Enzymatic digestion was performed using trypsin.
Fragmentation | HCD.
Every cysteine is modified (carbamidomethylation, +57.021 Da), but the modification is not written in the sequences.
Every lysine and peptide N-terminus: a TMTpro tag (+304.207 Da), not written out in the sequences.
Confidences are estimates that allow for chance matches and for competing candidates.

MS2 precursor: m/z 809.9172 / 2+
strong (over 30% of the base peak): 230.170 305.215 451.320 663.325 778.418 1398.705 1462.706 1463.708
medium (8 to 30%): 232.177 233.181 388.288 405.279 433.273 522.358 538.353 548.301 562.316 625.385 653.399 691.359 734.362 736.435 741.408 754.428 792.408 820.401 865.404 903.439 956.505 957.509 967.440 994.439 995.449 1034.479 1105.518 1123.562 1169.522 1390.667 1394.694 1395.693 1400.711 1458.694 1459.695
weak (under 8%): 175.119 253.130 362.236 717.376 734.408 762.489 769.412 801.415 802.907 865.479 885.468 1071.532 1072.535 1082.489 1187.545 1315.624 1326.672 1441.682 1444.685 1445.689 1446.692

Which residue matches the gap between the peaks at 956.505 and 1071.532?
The match is aspartate (D): gap 115.027, residue mass 115.027.

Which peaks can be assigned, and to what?
451.320 -> y1+ +K; 538.353 -> y2+ +S; 625.385 -> y3+ +S; 754.428 -> y4+ +E; 885.468 -> y5+ +M; 956.505 -> y6+ +A; 1071.532 -> y7+ +D; 362.236 -> b1+ +G; 433.273 -> b2+ +A; 548.301 -> b3+ +D; 663.325 -> b4+ +D; 734.362 -> b5+ +A; 865.404 -> b6+ +M; 994.439 -> b7+ +E; 405.279 -> a2+; 305.215 -> cleaved tag; 957.509 -> y6+ isotope; 995.449 -> b7+ isotope; 1072.535 -> y7+ isotope

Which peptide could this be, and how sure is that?
GADDAMESSK (confidence 99%)

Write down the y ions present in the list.
y1, y2, y3, y4, y5, y6 and y7.

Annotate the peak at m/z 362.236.
m/z 362.236 = b1+; the first residue (G), charge 1+.